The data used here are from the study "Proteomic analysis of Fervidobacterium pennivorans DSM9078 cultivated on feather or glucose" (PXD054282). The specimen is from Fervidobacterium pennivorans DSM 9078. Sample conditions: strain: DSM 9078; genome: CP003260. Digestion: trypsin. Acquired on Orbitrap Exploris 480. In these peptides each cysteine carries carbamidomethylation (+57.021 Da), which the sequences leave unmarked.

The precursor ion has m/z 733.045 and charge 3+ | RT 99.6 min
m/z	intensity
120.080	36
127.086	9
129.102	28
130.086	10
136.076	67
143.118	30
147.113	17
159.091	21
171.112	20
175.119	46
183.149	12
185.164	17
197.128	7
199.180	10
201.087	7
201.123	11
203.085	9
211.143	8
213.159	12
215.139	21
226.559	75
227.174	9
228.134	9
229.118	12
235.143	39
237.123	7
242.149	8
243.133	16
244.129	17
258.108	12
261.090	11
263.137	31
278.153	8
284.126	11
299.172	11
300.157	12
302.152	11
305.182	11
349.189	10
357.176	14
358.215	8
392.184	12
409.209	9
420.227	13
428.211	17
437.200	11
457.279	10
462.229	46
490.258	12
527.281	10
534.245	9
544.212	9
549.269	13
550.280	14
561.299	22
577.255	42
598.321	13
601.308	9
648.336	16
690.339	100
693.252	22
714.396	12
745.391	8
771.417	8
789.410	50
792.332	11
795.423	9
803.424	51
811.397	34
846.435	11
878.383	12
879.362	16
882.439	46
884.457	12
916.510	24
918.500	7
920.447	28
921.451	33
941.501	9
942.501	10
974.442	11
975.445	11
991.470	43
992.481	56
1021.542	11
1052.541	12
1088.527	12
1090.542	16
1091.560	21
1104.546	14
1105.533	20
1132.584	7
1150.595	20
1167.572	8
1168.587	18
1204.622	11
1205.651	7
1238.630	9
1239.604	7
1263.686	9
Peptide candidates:
1. AVQEVAFTLADGIAYVEAAMK (99%)
Share of listed intensity explained: 27% | Bonds covered: 17 of 20 | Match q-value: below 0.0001 | Species: Fervidobacterium pennivorans | Peptide ends: one end was not made by the enzyme | Residues the ladder does not order: A1-V2, L9-A10, G12-I13
Annotated peaks: 136.08 imm(Y); 882.44 y8; 120.08 imm(F); 811.40 y7; 143.12 a2; 129.10 y1-18; 171.11 b2; 147.11 y1; 428.21 b4; 648.34 y6; 357.18 internal VQE; 549.27 y5; 420.23 y4; 598.32 b6; 1052.54 y10; 392.18 internal YVE; 300.16 internal EVA; 846.44 b8; 299.17 b3; 130.09 y1-17; 349.19 y3; 527.28 b5; 942.50 b9-17; 941.50 b9-18; 242.15 internal GIA; 1167.57 y11; 745.39 b7; 278.15 y2